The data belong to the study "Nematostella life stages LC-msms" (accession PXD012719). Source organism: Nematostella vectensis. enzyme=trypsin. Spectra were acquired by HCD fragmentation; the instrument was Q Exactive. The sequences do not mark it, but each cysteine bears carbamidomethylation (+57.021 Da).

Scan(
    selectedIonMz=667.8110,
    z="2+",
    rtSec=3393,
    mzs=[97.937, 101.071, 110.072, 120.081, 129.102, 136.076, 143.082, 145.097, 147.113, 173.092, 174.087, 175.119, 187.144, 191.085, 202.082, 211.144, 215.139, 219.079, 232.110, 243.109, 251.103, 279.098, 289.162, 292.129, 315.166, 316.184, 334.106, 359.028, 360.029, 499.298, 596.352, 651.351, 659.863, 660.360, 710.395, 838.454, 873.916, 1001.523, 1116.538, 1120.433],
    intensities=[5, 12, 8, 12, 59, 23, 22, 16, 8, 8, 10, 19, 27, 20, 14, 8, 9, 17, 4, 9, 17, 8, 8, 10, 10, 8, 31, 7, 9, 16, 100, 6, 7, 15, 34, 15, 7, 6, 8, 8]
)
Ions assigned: 175.119 (y1) | 289.162 (y2) | 499.298 (y4) | 596.352 (y5) | 710.395 (y6) | 838.454 (y7) | 1001.523 (y8) | 1116.538 (y9) | 219.079 (b2) | 334.106 (b3) | 191.085 (a2) | 211.144 (int PI) | 243.109 (int QN) | 251.103 (int DY-CO) | 279.098 (int DY) | 292.129 (int YQ) | 101.071 (imm. Q) | 136.076 (imm. Y)
Rank 1: SMDYQNPPINR
Probability correct: 0.99
Alternatives: n/a
Chemical formula: C56H87N17O19S
Precursor error: -0.8 ppm
Bond coverage: 8 of 10
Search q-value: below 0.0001
Protein match: Crk-like protein (NEMVEDRAFT_v1g233027, A7SCW1)
Residues: 189-199
Taxon: Nematostella vectensis
Neutral mass: 1333.607 Da
Stretches of unproven order: S1-M2, P8-I9